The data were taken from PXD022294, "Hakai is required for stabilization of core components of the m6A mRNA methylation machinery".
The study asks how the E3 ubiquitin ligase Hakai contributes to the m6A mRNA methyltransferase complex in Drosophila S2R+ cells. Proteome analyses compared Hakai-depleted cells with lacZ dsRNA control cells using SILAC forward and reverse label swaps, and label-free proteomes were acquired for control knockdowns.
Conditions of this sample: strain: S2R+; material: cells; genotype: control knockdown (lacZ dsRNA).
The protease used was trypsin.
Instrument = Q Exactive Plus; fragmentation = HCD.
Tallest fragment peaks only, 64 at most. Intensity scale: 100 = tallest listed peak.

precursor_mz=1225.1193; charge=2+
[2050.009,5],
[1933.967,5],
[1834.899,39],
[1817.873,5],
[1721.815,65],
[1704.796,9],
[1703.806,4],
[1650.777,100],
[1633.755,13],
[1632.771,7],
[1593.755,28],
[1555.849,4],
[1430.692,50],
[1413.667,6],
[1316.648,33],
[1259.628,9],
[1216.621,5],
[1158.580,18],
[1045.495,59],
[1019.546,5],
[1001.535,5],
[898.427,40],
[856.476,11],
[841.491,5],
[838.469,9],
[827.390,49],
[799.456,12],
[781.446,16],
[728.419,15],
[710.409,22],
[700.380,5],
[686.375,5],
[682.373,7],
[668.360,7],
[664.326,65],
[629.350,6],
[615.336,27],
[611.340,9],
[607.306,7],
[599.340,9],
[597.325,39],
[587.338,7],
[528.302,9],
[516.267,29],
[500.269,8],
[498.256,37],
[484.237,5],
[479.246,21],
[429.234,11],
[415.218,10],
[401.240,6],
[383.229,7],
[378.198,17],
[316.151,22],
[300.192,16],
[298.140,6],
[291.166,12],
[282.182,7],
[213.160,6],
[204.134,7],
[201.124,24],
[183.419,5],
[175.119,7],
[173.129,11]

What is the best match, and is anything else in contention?
#1 SIVTDVLAGYNGTIFAYGQTSSGK (confident)

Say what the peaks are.
ion	m/z
y16	1650.78
y7	664.33
y17	1721.82
y10	1045.50
y14	1430.69
y8	827.39
y9	898.43
y18	1834.90
b6-H2O	597.33
b5-H2O	498.26
y13	1316.65
b5	516.27
y15	1593.76
b6	615.34
b2	201.12
b7-H2O	710.41
internal VTD	316.15
y5	479.25
y11	1158.58
y4	378.20
b3	300.19
b8-H2O	781.45
b7	728.42
y16-NH3	1633.76
y3	291.17
b8	799.46
internal IVTD	429.23
a2	173.13
b9	856.48
internal VTDV	415.22
b9-H2O	838.47
y17-NH3	1704.80
y12	1259.63
y6	607.31
y2	204.13
a6	587.34
b4-H2O	383.23
b3-H2O	282.18
y16-H2O	1632.77
y14-NH3	1413.67
b4	401.24
internal IV	213.16
internal VTD-H2O	298.14
b10	1019.55
b10-H2O	1001.54
y18-NH3	1817.87
y19	1933.97
y17-H2O	1703.81

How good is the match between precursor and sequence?
Against the calculated m/z of 1225.1159, the error is +2.8 ppm.

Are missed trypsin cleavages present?
No, none.

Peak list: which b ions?
b2, b3, b4, b5, b6, b7, b8, b9 and b10.